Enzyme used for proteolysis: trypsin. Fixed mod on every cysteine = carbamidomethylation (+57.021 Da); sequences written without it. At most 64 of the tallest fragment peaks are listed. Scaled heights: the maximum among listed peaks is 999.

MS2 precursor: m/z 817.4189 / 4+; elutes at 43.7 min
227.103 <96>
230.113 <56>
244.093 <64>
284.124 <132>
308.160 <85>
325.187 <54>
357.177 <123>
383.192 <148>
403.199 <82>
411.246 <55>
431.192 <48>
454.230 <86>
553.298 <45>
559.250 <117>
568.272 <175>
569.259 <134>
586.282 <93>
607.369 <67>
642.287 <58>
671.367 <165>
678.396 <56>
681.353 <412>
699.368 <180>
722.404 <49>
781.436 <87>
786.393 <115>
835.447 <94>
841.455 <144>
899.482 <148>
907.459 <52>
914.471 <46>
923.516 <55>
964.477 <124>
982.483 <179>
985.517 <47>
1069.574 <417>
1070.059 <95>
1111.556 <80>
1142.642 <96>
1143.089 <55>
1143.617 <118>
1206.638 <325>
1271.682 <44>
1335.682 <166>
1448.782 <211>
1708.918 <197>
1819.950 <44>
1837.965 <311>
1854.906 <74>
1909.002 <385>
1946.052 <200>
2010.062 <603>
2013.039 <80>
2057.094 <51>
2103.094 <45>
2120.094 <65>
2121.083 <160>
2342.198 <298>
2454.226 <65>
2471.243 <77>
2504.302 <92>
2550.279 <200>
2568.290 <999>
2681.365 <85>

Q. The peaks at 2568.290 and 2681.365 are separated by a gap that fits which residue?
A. Measured gap 113.075 versus residue mass 113.084: a match to leucine or isoleucine (L/I).

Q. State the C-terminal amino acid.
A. That is arginine (R).

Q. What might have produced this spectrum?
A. QTIGADLPEGFQTAEFLLEHGLIDM(ox)IVHR
Certainty: high

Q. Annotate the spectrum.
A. [(227.103, "internal PE"), (230.113, "b2"), (244.093, "internal GAD"), (284.124, "internal PEG"), (325.187, "b3-H2O"), (357.177, "internal IGAD"), (383.192, "b4-NH3"), (411.246, "y3"), (431.192, "internal PEGF"), (454.230, "b5-NH3"), (559.250, "internal PEGFQ"), (568.272, "b6-H2O"), (569.259, "b6-NH3"), (586.282, "b6"), (607.369, "y5-CH4SO"), (671.367, "y5"), (681.353, "b7-H2O"), (699.368, "b7"), (781.436, "y13 2+"), (786.393, "y6"), (899.482, "y7"), (907.459, "b9-H2O"), (964.477, "b10-H2O"), (982.483, "b10"), (1069.574, "y9"), (1142.642, "y10-CH4SO"), (1143.089, "y19 2+"), (1206.638, "y10"), (1271.682, "y11-CH4SO"), (1335.682, "y11"), (1448.782, "y12"), (1708.918, "y14"), (1819.950, "y15-H2O"), (1837.965, "y15"), (1909.002, "y16"), (1946.052, "y17-CH4SO"), (2010.062, "y17"), (2120.094, "y18-H2O"), (2121.083, "y18-NH3"), (2342.198, "y20"), (2454.226, "y21-NH3"), (2471.243, "y21"), (2504.302, "y22-CH4SO"), (2550.279, "y22-H2O"), (2568.290, "y22"), (2681.365, "y23")]

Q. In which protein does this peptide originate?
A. Acetyl-coenzyme A carboxylase carboxyl transferase subunit beta (accD, A0ABD6QZ37, Helicobacter pylori), residues 239 to 267 (other genes whose proteins hold it: 1).

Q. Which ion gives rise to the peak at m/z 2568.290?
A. The peak at m/z 2568.290 is y22: the last 22 residues (PEGFQTAEFLLEHGLIDMIVHR), charge 1+.

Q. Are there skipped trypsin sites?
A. No missed sites.

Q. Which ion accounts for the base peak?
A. The ion observed at m/z 2568.290 is y22. It represents the last 22 residues (PEGFQTAEFLLEHGLIDMIVHR), charge 1+.